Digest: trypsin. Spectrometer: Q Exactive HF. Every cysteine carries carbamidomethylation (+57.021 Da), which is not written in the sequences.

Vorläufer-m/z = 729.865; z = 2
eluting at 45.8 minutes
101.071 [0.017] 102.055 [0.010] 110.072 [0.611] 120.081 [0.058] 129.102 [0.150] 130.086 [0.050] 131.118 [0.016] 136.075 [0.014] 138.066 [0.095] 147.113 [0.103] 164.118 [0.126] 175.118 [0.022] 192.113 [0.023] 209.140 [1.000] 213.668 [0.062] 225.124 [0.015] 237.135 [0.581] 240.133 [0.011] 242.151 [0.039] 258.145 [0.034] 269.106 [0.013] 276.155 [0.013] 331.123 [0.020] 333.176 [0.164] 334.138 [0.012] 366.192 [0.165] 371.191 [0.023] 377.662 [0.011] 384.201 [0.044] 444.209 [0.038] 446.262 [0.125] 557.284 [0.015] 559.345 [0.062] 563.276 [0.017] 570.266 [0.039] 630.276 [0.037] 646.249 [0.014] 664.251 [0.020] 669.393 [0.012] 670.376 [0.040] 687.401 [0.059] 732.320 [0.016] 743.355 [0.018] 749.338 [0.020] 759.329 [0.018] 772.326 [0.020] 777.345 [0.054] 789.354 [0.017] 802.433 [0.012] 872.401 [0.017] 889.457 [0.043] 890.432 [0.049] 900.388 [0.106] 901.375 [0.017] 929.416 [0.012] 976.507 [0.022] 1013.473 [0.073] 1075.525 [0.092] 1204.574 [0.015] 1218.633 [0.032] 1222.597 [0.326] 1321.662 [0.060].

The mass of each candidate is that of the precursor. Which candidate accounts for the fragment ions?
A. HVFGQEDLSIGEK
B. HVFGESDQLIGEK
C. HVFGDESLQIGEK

B, which is HVFGESDQLIGEK. b and y ions matched to peaks: 11 for A, 17 for B and 12 for C.

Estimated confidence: 99%
Fragment ions: 101.071 Imm-Q; 102.055 Imm-E; 110.072 Imm-H; 120.081 Imm-F; 129.102 y1-H2O; 130.086 y1-NH3; 147.113 y1; 209.140 a2; 237.135 b2; 242.151 internal QL; 258.145 y2-H2O; 276.155 y2; 331.123 internal SDQ; 333.176 y3; 334.138 internal FGE; 366.192 b3-H2O; 377.662 b7-H2O^2+; 384.201 b3; 444.209 internal SDQL; 446.262 y4; 559.345 y5; 570.266 b5; 669.393 y6-H2O; 670.376 y6-NH3; 687.401 y6; 772.326 b7; 802.433 y7; 889.457 y8; 900.388 b8; 1013.473 b9; 1075.525 y10; 1204.574 y11-H2O; 1222.597 y11; 1321.662 y12